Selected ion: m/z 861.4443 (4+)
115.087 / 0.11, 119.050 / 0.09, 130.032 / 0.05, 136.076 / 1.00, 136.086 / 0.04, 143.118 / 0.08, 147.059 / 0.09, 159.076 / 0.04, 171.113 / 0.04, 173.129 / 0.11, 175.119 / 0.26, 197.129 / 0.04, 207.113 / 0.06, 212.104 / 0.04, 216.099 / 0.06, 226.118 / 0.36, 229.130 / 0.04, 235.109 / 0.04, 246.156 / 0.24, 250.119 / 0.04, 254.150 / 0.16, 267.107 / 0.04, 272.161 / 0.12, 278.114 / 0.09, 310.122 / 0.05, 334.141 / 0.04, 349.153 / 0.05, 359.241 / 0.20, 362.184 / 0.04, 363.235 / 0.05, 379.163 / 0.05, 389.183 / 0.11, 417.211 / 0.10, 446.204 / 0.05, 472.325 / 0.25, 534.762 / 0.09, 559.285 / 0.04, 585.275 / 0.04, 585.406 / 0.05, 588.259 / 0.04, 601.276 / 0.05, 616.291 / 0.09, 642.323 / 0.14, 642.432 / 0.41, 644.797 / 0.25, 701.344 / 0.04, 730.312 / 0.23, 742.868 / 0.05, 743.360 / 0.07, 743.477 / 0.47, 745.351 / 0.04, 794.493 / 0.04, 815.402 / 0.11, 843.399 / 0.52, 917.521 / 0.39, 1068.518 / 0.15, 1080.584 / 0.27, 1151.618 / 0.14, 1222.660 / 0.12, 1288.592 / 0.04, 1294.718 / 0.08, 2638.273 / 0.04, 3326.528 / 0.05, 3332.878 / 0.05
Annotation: 175.119: y1, 246.156: y2, 359.241: y3, 472.325: y4, 585.406: y5, 642.432: y6, 743.477: y7, 917.521: y8, 1080.584: y9, 1151.618: y10, 1222.660: y11, 159.076: b2, 601.276: b6, 730.312: b7, 843.399: b8, 1068.518: b10, 534.762: b10++, 616.291: b11++, 1288.592: b12, 644.797: b12++, 701.344: b13++, 229.130: y2-NH3, 363.235: y7-H2O++, 212.104: b3-H2O, 446.204: b5-H2O, 742.868: b14-H2O++, 743.360: b14-NH3++, 815.402: a8, 143.118: internal-GL-CO, 171.113: internal-GL, 207.113: internal-AY-CO, 216.099: internal-TN, 226.118: internal-PQ, 235.109: internal-AY, 250.119: internal-NY-CO, 254.150: internal-GLT-H2O, 267.107: internal-HE, 272.161: internal-GLT, 278.114: internal-NY, 349.153: internal-QYG, 379.163: internal-TNY, 389.183: internal-PQY, 559.285: internal-PQYGL, 136.076: Y immonium
Call: ASAYAHELPQYGLTVGLTNYAAAYC(pam)TGLLLAR - fairly high
PTMs: propionamide on C25
Theoretical neutral mass: 3441.7391 Da
Explained intensity: 85%
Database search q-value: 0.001
Residues whose order the peaks leave open: A1-S2, A3-H6, P9-Q10, T14-A21

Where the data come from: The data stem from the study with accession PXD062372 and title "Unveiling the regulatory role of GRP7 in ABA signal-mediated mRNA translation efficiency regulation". Species of origin: Arabidopsis thaliana. Digestion protease: trypsin. Fragmentation | HCD.